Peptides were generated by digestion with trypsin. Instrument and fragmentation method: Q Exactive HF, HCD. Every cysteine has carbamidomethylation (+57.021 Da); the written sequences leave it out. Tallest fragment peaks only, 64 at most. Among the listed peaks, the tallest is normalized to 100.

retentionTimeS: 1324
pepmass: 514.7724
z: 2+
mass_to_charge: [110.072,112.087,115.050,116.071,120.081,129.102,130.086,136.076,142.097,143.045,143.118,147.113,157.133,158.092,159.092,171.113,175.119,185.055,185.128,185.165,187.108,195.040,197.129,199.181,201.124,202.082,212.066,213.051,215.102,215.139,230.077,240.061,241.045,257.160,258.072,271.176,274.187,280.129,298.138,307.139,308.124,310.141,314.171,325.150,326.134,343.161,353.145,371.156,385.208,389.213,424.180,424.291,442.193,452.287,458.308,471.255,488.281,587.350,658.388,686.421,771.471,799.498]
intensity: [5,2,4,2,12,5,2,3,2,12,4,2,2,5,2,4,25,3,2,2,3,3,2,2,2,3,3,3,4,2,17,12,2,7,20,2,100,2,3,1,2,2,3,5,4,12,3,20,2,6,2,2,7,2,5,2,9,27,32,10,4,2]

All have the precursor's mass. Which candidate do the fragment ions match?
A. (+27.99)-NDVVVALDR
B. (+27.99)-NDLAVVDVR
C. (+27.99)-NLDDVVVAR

Option B. b and y ions that find a matching peak: 4 for A, 11 for B and 4 for C.

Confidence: highly likely, 85%
What each peak is:
112.087 immonium R-NH3
115.050 a1
143.045 b1
143.118 internal AV-CO
157.133 internal LA-CO
158.092 y1-NH3
171.113 internal AV
175.119 y1
185.128 internal LA
187.108 internal VD-CO
215.102 internal VD
230.077 a2
240.061 b2-H2O
241.045 b2-NH3
257.160 y2-NH3
258.072 b2
274.187 y2
314.171 internal VVD
343.161 a3
353.145 b3-H2O
371.156 b3
385.208 internal AVVD
389.213 y3
424.180 b4-H2O
442.193 b4
471.255 y4-NH3
488.281 y4
587.350 y5
658.388 y6
771.471 y7